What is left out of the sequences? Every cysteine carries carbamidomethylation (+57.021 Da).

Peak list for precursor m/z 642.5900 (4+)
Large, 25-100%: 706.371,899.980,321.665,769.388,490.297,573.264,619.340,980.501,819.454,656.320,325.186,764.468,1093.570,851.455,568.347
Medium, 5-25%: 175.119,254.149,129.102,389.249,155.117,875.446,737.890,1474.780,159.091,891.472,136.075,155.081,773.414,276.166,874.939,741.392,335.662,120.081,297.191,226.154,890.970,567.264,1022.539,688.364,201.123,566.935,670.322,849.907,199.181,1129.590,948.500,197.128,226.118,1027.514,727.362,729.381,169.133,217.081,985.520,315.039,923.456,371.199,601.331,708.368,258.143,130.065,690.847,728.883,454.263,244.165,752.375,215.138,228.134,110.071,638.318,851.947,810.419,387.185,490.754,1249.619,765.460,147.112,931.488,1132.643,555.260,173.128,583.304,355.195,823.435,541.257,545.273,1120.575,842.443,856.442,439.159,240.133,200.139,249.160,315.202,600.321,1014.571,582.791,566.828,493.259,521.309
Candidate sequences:
  KEEWPVPGVAPKETAELSETLTR, 0.99
Modifications: none
Formula: C114H183N29O38
Precursor error: +1.2 ppm
Cleavages seen: 19 of 22
From protein: Phostensin (PPP1R18, Q6NYC8)
Residues: 279-301
Organism: Homo sapiens
Residues the ladder does not order: K1-E2, P11-K12, T14-A15
Fragment ions: 706.371 is y6, 899.980 is y17(2+), 769.388 is b6, 490.297 is y4, 573.264 is b4, 619.340 is y5, 819.454 is y7, 656.320 is internal-PKETAE, 325.186 is internal-PGVA, 1093.570 is b10, 851.455 is y16(2+), 175.119 is y1, 254.149 is internal-VPG, 389.249 is y3, 875.446 is b16(2+) 13C, 737.890 is y13(2+), 1474.780 is y13, 159.091 is immonium W, 891.472 is y17-17(2+), 155.081 is internal-PG, 773.414 is y14(2+), 276.166 is y2, 874.939 is b16(2+), 741.392 is a6, 335.662 is b5(2+), 297.191 is internal-APK, 226.154 is internal-PK, 890.970 is y17-18(2+), 1022.539 is b9, 688.364 is y6-18, 201.123 is internal-LS, 670.322 is b5, 948.500 is y8, 197.128 is internal-PV, 729.381 is y13-17(2+), 169.133 is internal-PV-28, 217.081 is internal-SE, 923.456 is b8, 601.331 is y5-18, 258.143 is b2, 728.883 is y13-18(2+), 215.138 is internal-TL, 228.134 is internal-GVA, 810.419 is b15(2+), 387.185 is b3, 1249.619 is y11, 931.488 is b17(2+), 555.260 is b4-18, 173.128 is internal-LS-28, 355.195 is internal-PKE, 545.273 is a4, 1120.575 is y10, 842.443 is y16-18(2+), 856.442 is parent(3+), 240.133 is b2-18, 600.321 is y17(3+), 521.309 is internal-PVPGVA

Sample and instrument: The biological source of the sample is Homo sapiens. Peptides were produced with trypsin as the protease. Fragmentation | HCD.